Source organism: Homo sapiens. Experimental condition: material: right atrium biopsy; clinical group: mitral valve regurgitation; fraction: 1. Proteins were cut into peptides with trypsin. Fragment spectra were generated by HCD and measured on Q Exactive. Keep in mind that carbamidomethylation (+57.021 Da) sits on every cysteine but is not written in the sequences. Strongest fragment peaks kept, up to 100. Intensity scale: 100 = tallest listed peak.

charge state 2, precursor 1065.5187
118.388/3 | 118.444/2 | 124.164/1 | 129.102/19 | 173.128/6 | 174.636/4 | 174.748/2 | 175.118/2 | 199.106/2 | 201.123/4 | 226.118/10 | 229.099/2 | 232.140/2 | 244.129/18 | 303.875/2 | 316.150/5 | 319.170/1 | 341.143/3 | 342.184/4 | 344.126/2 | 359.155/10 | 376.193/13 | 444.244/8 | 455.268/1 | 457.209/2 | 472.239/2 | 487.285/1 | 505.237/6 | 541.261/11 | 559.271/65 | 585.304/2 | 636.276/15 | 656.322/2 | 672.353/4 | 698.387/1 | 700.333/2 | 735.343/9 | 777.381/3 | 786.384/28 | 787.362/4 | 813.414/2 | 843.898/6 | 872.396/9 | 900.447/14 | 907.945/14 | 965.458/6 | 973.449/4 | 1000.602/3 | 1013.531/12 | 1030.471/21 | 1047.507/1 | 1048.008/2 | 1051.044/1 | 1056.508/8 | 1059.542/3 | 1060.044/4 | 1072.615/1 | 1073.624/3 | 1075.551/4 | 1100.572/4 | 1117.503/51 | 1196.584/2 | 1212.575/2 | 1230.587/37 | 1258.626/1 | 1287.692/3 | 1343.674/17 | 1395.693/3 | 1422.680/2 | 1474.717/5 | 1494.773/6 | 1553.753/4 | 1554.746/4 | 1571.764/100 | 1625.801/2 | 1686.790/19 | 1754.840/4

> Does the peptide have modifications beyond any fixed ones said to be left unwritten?
No, nothing to report.

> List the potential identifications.
SLDKDPMLLSGTHVMEGSGR
How sure: 0.99
Not ruled out: none in contention

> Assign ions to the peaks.
1571.764 is y(15), 559.271 is b(5), 1117.503 is y(11), 1230.587 is y(12), 786.384 is y(15)++, 1030.471 is y(10), 1686.790 is y(16), 244.129 is int(DK), 1343.674 is y(13), 636.276 is y(6), 900.447 is b(8), 907.945 is y(17)++, 376.193 is y(4), 1013.531 is b(9), 541.261 is b(5)-H2O, 359.155 is int(DKD), 872.396 is y(8), 735.343 is y(7), 1056.508 is prec-H2O++, 444.244 is b(4), 173.128 is a(2), 505.237 is y(5), 843.898 is y(16)++, 965.458 is y(18)++, 1474.717 is y(14), 316.150 is b(3), 973.449 is y(9), 787.362 is b(7), 1754.840 is b(16), 1554.746 is y(15)-NH3, 201.123 is b(2), 342.184 is int(PML), 1553.753 is y(15)-H2O, 1100.572 is b(10), 1395.693 is b(13), 777.381 is y(15)-H2O++, 175.118 is y(1), 229.099 is int(PM), 1625.801 is b(15), 457.209 is int(DPML), 344.126 is int(DPM), 656.322 is b(6), 1212.575 is y(12)-H2O, 472.239 is int(LDKD), 232.140 is y(2), 455.268 is int(PMLL), 319.170 is y(3), 1258.626 is b(12)